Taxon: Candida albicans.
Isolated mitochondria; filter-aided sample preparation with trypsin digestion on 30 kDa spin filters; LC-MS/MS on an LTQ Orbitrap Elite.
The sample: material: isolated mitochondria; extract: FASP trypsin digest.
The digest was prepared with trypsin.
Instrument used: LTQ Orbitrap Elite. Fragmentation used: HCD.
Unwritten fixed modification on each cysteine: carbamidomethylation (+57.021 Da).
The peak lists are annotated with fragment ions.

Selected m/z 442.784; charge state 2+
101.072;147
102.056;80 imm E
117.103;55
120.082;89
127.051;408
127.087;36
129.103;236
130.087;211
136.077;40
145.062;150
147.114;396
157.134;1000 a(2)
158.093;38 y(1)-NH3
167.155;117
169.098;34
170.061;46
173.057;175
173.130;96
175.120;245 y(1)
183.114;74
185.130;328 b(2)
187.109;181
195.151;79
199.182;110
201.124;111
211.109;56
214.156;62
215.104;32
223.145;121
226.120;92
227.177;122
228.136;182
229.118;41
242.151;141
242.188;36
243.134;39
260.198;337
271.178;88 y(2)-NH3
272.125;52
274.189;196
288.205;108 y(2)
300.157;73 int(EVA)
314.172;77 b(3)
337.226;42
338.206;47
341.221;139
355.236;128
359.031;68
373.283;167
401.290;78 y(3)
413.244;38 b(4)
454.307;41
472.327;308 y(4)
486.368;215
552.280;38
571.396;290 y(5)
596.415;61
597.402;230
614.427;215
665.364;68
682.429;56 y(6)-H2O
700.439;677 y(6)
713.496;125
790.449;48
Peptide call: AIEVAIIR (high, 99%)
Modifications: none; Molecular formula: C40H73N11O11; Calculated monoisotopic mass: 883.5491 Da; Backbone bonds with an ion: 6 of 7
Probable co-eluting peptide: GDVQLILK (2+), giving 147.114 is y(1); 173.057 is b(2); 260.198 is y(2); 272.125 is b(3); 373.283 is y(3); 486.368 is y(4); 614.427 is y(5); 713.496 is y(6)